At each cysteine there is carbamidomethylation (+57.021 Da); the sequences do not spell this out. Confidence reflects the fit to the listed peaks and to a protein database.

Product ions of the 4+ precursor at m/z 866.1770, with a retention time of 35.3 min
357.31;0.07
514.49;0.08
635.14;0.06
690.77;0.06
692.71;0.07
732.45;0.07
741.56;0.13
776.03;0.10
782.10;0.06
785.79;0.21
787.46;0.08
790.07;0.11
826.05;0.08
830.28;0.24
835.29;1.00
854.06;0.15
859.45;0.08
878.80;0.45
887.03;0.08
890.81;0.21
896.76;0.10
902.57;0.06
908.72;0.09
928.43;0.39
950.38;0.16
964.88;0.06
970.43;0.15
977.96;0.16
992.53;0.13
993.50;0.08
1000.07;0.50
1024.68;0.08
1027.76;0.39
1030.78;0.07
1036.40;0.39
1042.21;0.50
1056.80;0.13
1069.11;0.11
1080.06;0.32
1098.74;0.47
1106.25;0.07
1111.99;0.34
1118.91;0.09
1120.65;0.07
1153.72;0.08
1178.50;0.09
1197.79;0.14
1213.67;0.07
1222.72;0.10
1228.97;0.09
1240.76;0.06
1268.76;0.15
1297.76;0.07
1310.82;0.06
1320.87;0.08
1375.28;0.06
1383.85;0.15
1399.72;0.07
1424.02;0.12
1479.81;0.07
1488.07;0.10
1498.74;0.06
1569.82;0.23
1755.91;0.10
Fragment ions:
ion	m/z
y(3)	357.31
y(9)^2+	514.49
y(12)^2+	635.14
y(13)^2+	692.71
y(15)^2+ or y(23)^3+	785.79
y(16)-H2O^2+	826.05
y(16)^2+	835.29
b(16)^2+	854.06
y(17)^2+	878.80
b(26)^3+	896.76
y(18)^2+	928.43
y(27)^3+	970.43
y(19)^2+	977.96
b(29)^3+	992.53
y(9)	1027.76
y(29)^3+	1042.21
y(21)^2+	1056.80
y(10)	1098.74
y(31)^3+ or y(22)-H2O^2+	1111.99
y(22)^2+	1120.65
y(23)^2+	1178.50
y(11)	1197.79
b(11)	1222.72
y(24)^2+	1228.97
y(12)	1268.76
y(13)	1383.85
b(29)^2+	1488.07
y(15)	1569.82
y(17)	1755.91
Proposed peptide: GAPLQSWEHTDKGTVVSVGEDAVAHDVMGMPIK
Conf.: 99%
Formula: C150H237N41O49S2; Calculated monoisotopic mass: 3460.6755 Da; Share of listed intensity explained: 60%; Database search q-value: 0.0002; Residues the ladder does not order: G1-L4, Q5-S6, W7-H9, G13-T14, G19-E20, H25-D26, V27-G29, P31-K33

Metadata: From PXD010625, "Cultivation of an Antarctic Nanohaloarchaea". Sample details: run type: fraction series; organism: Candidatus Nanohaloarchaeum antarcticus with Halorubrum lacusprofundi (enrichment co-culture); material: cells (whole cell protein extract); extract: SDS-PAGE gel slice, in-gel trypsin digest; fraction: gel slice 52-95 kDa. Proteolysis: trypsin. The data come from Orbitrap Fusion Lumos. Fragment tolerance: 0.5 m/z.